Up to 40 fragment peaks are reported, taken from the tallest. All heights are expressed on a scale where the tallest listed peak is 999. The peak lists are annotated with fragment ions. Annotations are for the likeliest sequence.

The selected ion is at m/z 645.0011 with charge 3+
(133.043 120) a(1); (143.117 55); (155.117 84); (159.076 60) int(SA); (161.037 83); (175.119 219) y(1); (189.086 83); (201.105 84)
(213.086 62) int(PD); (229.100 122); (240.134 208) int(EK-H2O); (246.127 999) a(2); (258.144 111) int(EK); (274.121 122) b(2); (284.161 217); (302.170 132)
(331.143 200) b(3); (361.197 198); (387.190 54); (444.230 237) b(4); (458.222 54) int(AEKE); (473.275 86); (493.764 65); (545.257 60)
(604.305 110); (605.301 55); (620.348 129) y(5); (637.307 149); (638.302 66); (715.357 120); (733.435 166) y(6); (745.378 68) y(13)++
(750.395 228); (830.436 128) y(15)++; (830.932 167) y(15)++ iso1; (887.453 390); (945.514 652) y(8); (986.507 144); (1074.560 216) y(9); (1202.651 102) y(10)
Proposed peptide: C[+57.0215]IGLSAEKEPDIFNAIR
How sure: 99%
Molecular formula: C84H137N23O27S; Precursor error: +2.1 ppm; Matched intensity: 61%; Cleavages seen: 9 of 16; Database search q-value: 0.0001; Protein: Phosphoenolpyruvate carboxykinase (ATP) (ASPBRDRAFT_166695, A0A1L9V113); Species: Aspergillus brasiliensis; Precursor neutral mass: 1931.981 Da; Order not fixed by the main ion series: C1-I2, S5-E7, P10-D11, F13-I16

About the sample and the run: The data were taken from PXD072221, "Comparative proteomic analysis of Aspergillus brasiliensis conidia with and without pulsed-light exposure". Organism(s): Aspergillus brasiliensis CBS 101740. Experimental condition: strain: CBS 101740; material: conidia; treatment: untreated control; dose: 0 J/cm2. Peptides were generated by digestion with trypsin. Mass spectrometer: Q Exactive HF.